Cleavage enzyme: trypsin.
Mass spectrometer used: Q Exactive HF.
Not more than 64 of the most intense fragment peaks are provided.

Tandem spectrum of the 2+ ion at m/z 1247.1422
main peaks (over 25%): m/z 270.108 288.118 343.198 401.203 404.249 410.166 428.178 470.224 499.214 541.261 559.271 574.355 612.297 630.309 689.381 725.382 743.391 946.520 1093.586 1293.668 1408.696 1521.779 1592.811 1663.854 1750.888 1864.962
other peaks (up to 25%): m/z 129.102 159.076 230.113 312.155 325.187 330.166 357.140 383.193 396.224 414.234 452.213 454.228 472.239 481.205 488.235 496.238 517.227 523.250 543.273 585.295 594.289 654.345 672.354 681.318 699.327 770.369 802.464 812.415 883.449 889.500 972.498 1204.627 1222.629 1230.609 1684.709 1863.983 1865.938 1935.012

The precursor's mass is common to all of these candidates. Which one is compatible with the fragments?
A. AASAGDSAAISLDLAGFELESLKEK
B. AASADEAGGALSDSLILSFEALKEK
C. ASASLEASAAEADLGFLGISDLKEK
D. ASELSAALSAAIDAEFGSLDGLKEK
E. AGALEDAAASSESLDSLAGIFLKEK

Choice D (ASELSAALSAAIDAEFGSLDGLKEK). Matches (b and y ions) = 2 for A, 2 for B, 8 for C, 24 for D and 3 for E.

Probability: 99%
Peak annotations: 404.249 [y3], 574.355 [y5], 689.381 [y6], 802.464 [y7], 889.500 [y8], 946.520 [y9], 1093.586 [y10], 1222.629 [y11], 1293.668 [y12], 1408.696 [y13], 1521.779 [y14], 1592.811 [y15], 1663.854 [y16], 1750.888 [y17], 1863.983 [y18], 1935.012 [y19], 159.076 [b2], 288.118 [b3], 401.203 [b4], 488.235 [b5], 559.271 [b6], 630.309 [b7], 743.391 [b8], 972.498 [b11], 129.102 [y1-H2O], 672.354 [y6-NH3], 1204.627 [y11-H2O], 270.108 [b3-H2O], 383.193 [b4-H2O], 470.224 [b5-H2O], 541.261 [b6-H2O], 612.297 [b7-H2O], 725.382 [b8-H2O], 812.415 [b9-H2O], 883.449 [b10-H2O], 230.113 [int. SAA], 312.155 [int. SEL-H2O], 330.166 [int. SEL], 343.198 [int. LSAA], 414.234 [int. DGLK]